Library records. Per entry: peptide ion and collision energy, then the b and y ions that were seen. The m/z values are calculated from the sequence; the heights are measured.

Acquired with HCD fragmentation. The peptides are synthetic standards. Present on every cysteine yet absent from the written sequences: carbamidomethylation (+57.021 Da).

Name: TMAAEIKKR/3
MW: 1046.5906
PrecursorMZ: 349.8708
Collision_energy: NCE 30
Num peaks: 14
175.119 54 y1
233.095 9 b2
272.700 23 y4++
303.214 30 y2
337.221 13 y5++
372.740 65 y6++
373.199 2 b7++
408.259 100 y7++
431.309 54 y3
473.779 17 y8++
544.393 50 y4
673.436 49 y5
744.473 31 y6
815.510 18 y7

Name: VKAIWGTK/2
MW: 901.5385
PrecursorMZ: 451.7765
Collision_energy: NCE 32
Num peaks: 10
147.113 8 y1
228.171 10 b2
248.160 7 y2
299.208 4 b3
305.182 20 y3
402.242 29 y7++
491.261 38 y4
604.345 16 y5
675.382 100 y6
803.477 18 y7

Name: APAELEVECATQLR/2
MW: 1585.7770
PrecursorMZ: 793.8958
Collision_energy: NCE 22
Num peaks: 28
169.097 27 b2
175.119 36 y1
240.134 24 b3
288.203 47 y2
369.177 67 b4
416.262 33 y3
482.261 72 b5
517.309 42 y4
588.346 24 y5
609.811 4 y10++
611.304 74 b6
674.332 4 y11++
709.851 9 y12++
710.372 75 b7
748.377 69 y6
758.377 65 y13++
839.415 35 b8
877.420 100 y7
976.488 67 y8
999.445 10 b9
1070.482 13 b10
1105.531 70 y9
1171.530 9 b11
1218.615 39 y10
1299.589 12 b12
1347.657 16 y11
1412.673 10 b13
1418.694 16 y12

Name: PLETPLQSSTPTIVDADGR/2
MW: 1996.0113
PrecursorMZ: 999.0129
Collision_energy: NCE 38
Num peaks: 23
175.119 8 y1
211.144 75 b2
232.140 100 y2
340.187 55 b3
347.167 10 y3
418.204 68 y4
441.234 34 b4
472.246 2 y9++
533.231 15 y5
538.287 7 b5
632.300 15 y6
651.371 4 b6
745.384 6 y7
779.430 2 b7
846.432 4 y8
943.484 60 y9
1044.532 13 y10
1131.564 23 y11
1218.596 46 y12
1346.655 12 y13
1459.739 7 y14
1556.792 27 y15
1657.839 2 y16